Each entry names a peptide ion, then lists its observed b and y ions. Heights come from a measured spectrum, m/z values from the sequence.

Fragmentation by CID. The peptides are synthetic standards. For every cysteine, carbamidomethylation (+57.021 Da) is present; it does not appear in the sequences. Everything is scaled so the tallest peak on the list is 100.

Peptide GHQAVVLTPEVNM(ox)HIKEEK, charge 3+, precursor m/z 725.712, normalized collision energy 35
247.1295   1 [b5(2+)], 267.1501   1 [y4(2+)],
276.1554   4 [y2], 323.1462   12 [b3],
353.2057   1 [b7(2+)], 392.2216   3 [y6(2+)],
394.1833   11 [b4], 405.1980   3 [y3],
452.2560   4 [b9(2+)], 493.2518   22 [b5],
522.7607   5 [y8(2+)], 533.2930   4 [y4],
566.3115   4 [b11(2+)], 572.2950   9 [y9(2+)],
592.3202   14 [b6], 623.3329   9 [b12(2+)],
646.3770   7 [y5], 685.3427   28 [y11(2+)],
705.4042   23 [b7], 735.8665   9 [y12(2+)],
765.3801   4 [b14(2+)], 783.4359   6 [y6],
792.4085   27 [y13(2+)], 806.4519   9 [b8],
821.9221   2 [b15(2+)], 841.9427   50 [y14(2+)],
885.9696   3 [b16(2+)], 891.4769   39 [y15(2+)],
903.5047   3 [b9], 926.9955   77 [y16(2+)],
930.4713   3 [y7], 950.4909   18 [b17(2+)],
991.0248   100 [y17(2+)], 1015.0122   2 [b18(2+)],
1032.5472   4 [b10], 1044.5143   4 [y8],
1059.5542   2 [y18(2+)], 1131.6157   1 [b11],
1143.5826   2 [y9], 1369.6780   3 [y11],
1583.8098   1 [y13]

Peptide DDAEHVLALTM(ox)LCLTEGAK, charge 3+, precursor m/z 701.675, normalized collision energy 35
218.1499   2 [y2], 231.0612   3 [b2],
253.1345   2 [y5(2+)], 275.1714   8 [y3],
302.0983   3 [b3], 334.1377   4 [b6(2+)],
389.6918   12 [y7(2+)], 404.2140   14 [y4],
426.1983   8 [b8(2+)], 431.1409   8 [b4],
446.2339   7 [y8(2+)], 482.7404   13 [b9(2+)],
505.2617   25 [y5], 519.7515   17 [y9(2+)],
533.2642   14 [b10(2+)], 568.1998   17 [b5],
570.2754   54 [y10(2+)], 606.7819   25 [b11(2+)],
618.3457   47 [y6], 626.8174   51 [y11(2+)],
662.3360   13 [y12(2+)], 663.3239   100 [b12(2+)],
667.2682   41 [b6], 743.3392   38 [b13(2+)],
768.4122   15 [y14(2+)], 778.3763   57 [y7],
780.3522   34 [b7], 799.8813   31 [b14(2+)],
836.9417   19 [y15(2+)], 850.4052   39 [b15(2+)],
851.3893   45 [b8], 891.4604   47 [y8],
901.4630   17 [y16(2+)], 914.9264   23 [b16(2+)],
936.9815   22 [y17(2+)], 943.4371   18 [b17(2+)],
964.4734   37 [b9], 978.9557   99 [b18(2+)],
994.4950   8 [y18(2+)], 1038.4958   16 [y9],
1065.5211   8 [b10], 1139.5435   12 [y10],
1212.5565   7 [b11], 1252.6276   2 [y11],
1323.6647   1 [y12], 1325.6406   3 [b12],
1598.7552   1 [b14], 1672.8761   1 [y15],
1699.8030   1 [b15]

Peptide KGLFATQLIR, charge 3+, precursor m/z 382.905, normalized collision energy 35
144.6051   1 [y2(2+)], 150.1075   1 [b3(2+)],
175.1190   9 [y1], 186.1237   1 [b2],
201.1472   9 [y3(2+)], 259.1603   3 [b5(2+)],
265.1765   16 [y4(2+)], 288.2030   51 [y2],
299.2078   3 [b3], 309.6841   32 [b6(2+)],
315.7003   17 [y5(2+)], 351.2189   12 [y6(2+)],
373.7134   21 [b7(2+)], 401.2871   100 [y3],
430.2554   23 [b8(2+)], 446.2762   9 [b4],
481.2951   1 [y8(2+)], 486.7975   4 [b9(2+)],
509.8058   2 [y9(2+)], 517.3133   34 [b5],
529.3456   37 [y4], 618.3610   14 [b6],
630.3933   3 [y5], 701.4304   1 [y6],
746.4196   13 [b7], 859.5036   1 [b8]

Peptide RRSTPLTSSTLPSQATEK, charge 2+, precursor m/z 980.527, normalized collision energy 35
313.2095   3 [b2], 377.2031   1 [y3],
400.2415   1 [b3], 448.2402   1 [y4],
493.7725   1 [b9(2+)], 531.2773   1 [y10(2+)],
544.2964   1 [b10(2+)], 576.2988   1 [y5],
598.3420   1 [b5], 600.8384   1 [b11(2+)],
625.3171   1 [y12(2+)], 649.3647   1 [b12(2+)],
663.3308   1 [y6], 681.8592   1 [y13(2+)],
711.4260   2 [b6], 730.3856   1 [y14(2+)],
756.9101   6 [b14(2+)], 760.3835   23 [y7],
792.4286   4 [b15(2+)], 812.4737   3 [b7],
824.4254   1 [y16(2+)], 842.9525   7 [b16(2+)],
873.4677   6 [y8], 899.5057   11 [b8],
902.4760   4 [y17(2+)], 907.4738   100 [b17(2+)],
986.5378   1 [b9], 1061.5474   2 [y10],
1087.5854   1 [b10], 1148.5793   2 [y11],
1200.6696   7 [b11], 1249.6271   1 [y12],
1297.7223   1 [b12], 1459.7639   4 [y14],
1512.8129   1 [b14], 1560.8115   2 [y15],
1647.8436   1 [y16], 1803.9447   1 [y17]

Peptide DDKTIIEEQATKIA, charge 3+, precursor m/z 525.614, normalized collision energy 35
166.1206   1 [y3(2+)], 180.0817   1 [b3(2+)],
203.1390   6 [y2], 231.0612   1 [b2],
252.1630   1 [y5(2+)], 287.1476   1 [b5(2+)],
316.1923   1 [y6(2+)], 331.2340   2 [y3],
343.6896   1 [b6(2+)], 359.1561   2 [b3],
380.7136   2 [y7(2+)], 408.2109   2 [b7(2+)],
432.2816   6 [y4], 445.2349   3 [y8(2+)],
460.2038   1 [b4], 472.7322   6 [b8(2+)],
501.7769   3 [y9(2+)], 503.3188   9 [y5],
536.7615   3 [b9(2+)], 558.3190   2 [y10(2+)],
572.2800   6 [b10(2+)], 573.2878   3 [b5],
622.8039   5 [b11(2+)], 631.3774   2 [y6],
686.8514   100 [b12(2+)], 730.4037   1 [y13(2+)],
743.3934   90 [b13(2+)], 760.4199   1 [y7],
815.4146   4 [b7], 889.4625   1 [y8],
944.4571   1 [b8], 1002.5466   1 [y9],
1072.5157   1 [b9], 1143.5529   1 [b10],
1244.6005   1 [b11], 1372.6954   1 [b12]

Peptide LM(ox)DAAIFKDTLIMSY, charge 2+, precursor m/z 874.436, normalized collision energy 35
261.1267   2 [b2], 269.1132   10 [y2],
376.1537   6 [b3], 400.1537   31 [y3],
447.1908   6 [b4], 511.2548   2 [b9(2+)],
513.2377   9 [y4], 518.2279   16 [b5],
559.2836   1 [y9(2+)], 561.7786   5 [b10(2+)],
618.3207   26 [b11(2+)], 626.3218   9 [y5],
631.3120   27 [b6], 651.3441   5 [y11(2+)],
674.8627   46 [b12(2+)], 686.8627   5 [y12(2+)],
727.3695   30 [y6], 740.3829   67 [b13(2+)],
744.3762   8 [y13(2+)], 778.3804   19 [b7],
783.8989   82 [b14(2+)], 842.3964   24 [y7],
906.4753   6 [b8], 970.4914   17 [y8],
1021.5023   7 [b9], 1117.5598   46 [y9],
1122.5499   15 [b10], 1230.6439   19 [y10],
1235.6340   41 [b11], 1301.6810   8 [y11],
1348.7181   100 [b12], 1372.7181   5 [y12],
1479.7585   15 [b13], 1487.7450   7 [y13],
1566.7906   1 [b14]

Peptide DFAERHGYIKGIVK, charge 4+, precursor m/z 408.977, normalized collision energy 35
147.1128   1 [y1], 180.1363   1 [y3(2+)],
182.1321   1 [y5(3+)], 208.6470   1 [y4(2+)],
219.8268   1 [y6(3+)], 246.1812   2 [y2],
263.1026   3 [b2], 272.6945   1 [y5(2+)],
274.1812   1 [y7(3+)], 310.1454   1 [b5(2+)],
326.1472   1 [b8(3+)], 329.2365   1 [y6(2+)],
334.1397   1 [b3], 338.8747   1 [y9(3+)],
359.2653   1 [y3], 363.8419   1 [b9(3+)],
378.6748   1 [b6(2+)], 390.9084   9 [y10(3+)],
410.7682   1 [y7(2+)], 416.2867   4 [y4],
425.5474   1 [b11(3+)], 433.9226   9 [y11(3+)],
457.6016   100 [y12(3+)], 463.1823   2 [b4],
463.2421   2 [b12(3+)], 488.7172   3 [b8(2+)],
496.2649   3 [b13(3+)], 506.6244   6 [y13(3+)],
507.8084   2 [y9(2+)], 544.3817   1 [y5],
545.2593   4 [b9(2+)], 585.8589   1 [y10(2+)],
609.3067   4 [b10(2+)], 619.2834   1 [b5],
637.8174   1 [b11(2+)], 650.3802   1 [y11(2+)],
657.4658   1 [y6], 694.3595   1 [b12(2+)],
756.3423   1 [b6], 759.4330   1 [y13(2+)],
813.3638   1 [b7], 820.5291   1 [y7],
877.5505   1 [y8], 976.4272   1 [b8],
1014.6095   1 [y9], 1089.5112   1 [b9]

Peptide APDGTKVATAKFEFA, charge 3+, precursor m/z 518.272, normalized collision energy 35
169.0972   6 [b2], 237.1234   11 [y2],
284.1241   6 [b3], 321.1683   4 [y5(2+)],
335.1819   4 [b7(2+)], 341.1456   3 [b4],
356.6869   12 [y6(2+)], 366.1660   2 [y3],
370.7005   11 [b8(2+)], 407.2107   6 [y7(2+)],
421.2243   4 [b9(2+)], 442.1932   8 [b5],
456.7429   6 [b10(2+)], 492.2635   11 [y9(2+)],
513.2344   4 [y4], 556.3110   5 [y10(2+)],
570.2882   8 [b6], 594.3246   5 [b12(2+)],
606.8348   6 [y11(2+)], 635.3455   24 [y12(2+)],
641.3293   9 [y5], 658.8459   33 [b13(2+)],
669.3566   10 [b7], 692.8590   67 [y13(2+)],
712.3665   8 [y6], 732.3801   100 [b14(2+)],
740.3937   9 [b8], 741.3854   26 [y14(2+)],
813.4141   12 [y7], 841.4414   2 [b9],
884.4512   5 [y8], 912.4785   3 [b10],
983.5197   1 [y9], 1187.6418   1 [b12],
1269.6837   1 [y12]

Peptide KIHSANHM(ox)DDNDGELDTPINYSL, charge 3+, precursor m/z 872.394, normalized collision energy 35
269.1608   2 [b5(2+)], 326.1823   6 [b6(2+)],
379.2452   5 [b3], 382.1973   5 [y3],
394.7117   1 [b7(2+)], 466.2773   2 [b4],
468.2294   8 [b8(2+)], 496.2402   4 [y4],
525.7429   5 [b9(2+)], 537.3143   4 [b5],
609.3243   3 [y5], 640.2778   4 [b11(2+)],
651.3573   7 [b6], 697.7913   29 [b12(2+)],
706.3770   45 [y6], 726.3021   14 [b13(2+)],
788.4162   12 [b7], 790.8234   32 [b14(2+)],
807.4247   100 [y7], 847.3654   26 [b15(2+)],
904.8788   33 [b16(2+)], 922.4517   2 [y8],
935.4516   2 [b8], 955.4027   73 [b17(2+)],
1035.5356   7 [y9], 1050.4785   1 [b9],
1060.4711   68 [b19(2+)], 1075.4525   1 [y19(2+)],
1117.4926   83 [b20(2+)], 1164.5782   4 [y10],
1165.5055   2 [b10], 1187.4980   1 [y21(2+)],
1199.0242   86 [b21(2+)], 1221.5997   5 [y11],
1242.5403   11 [b22(2+)], 1244.0400   11 [y22(2+)],
1279.5485   2 [b11], 1336.6267   1 [y12],
1394.5753   3 [b12], 1450.6697   3 [y13],
1451.5968   1 [b13], 1580.6394   2 [b14],
1680.7235   1 [y15]

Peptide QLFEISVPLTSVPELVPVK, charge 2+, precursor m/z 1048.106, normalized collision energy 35
343.2340   6 [y3], 389.2183   1 [b3],
442.3024   1 [y4], 484.2948   1 [y9(2+)],
518.2609   2 [b4], 555.3865   1 [y5],
591.3607   1 [y11(2+)], 631.3450   2 [b5],
639.8870   1 [y12(2+)], 684.4291   1 [y6],
689.4212   1 [y13(2+)], 718.3770   2 [b6],
781.4818   12 [y7], 789.4792   1 [y15(2+)],
817.4454   8 [b7], 880.5502   3 [y8],
914.4982   1 [b8], 927.5348   1 [y17(2+)],
967.5823   5 [y9], 1027.5823   1 [b9],
1068.6299   3 [y10], 1128.6299   1 [b10],
1181.7140   1 [y11], 1215.6620   1 [b11],
1278.7667   100 [y12], 1314.7303   1 [b12],
1377.8352   6 [y13], 1411.7832   1 [b13],
1464.8672   11 [y14], 1540.8257   1 [b14],
1577.9513   2 [y15], 1653.9098   1 [b15],
1706.9939   1 [y16], 1752.9783   4 [b16],
1850.0310   1 [b17], 1854.0623   1 [y17],
1949.0994   1 [b18], 1967.1464   1 [y18]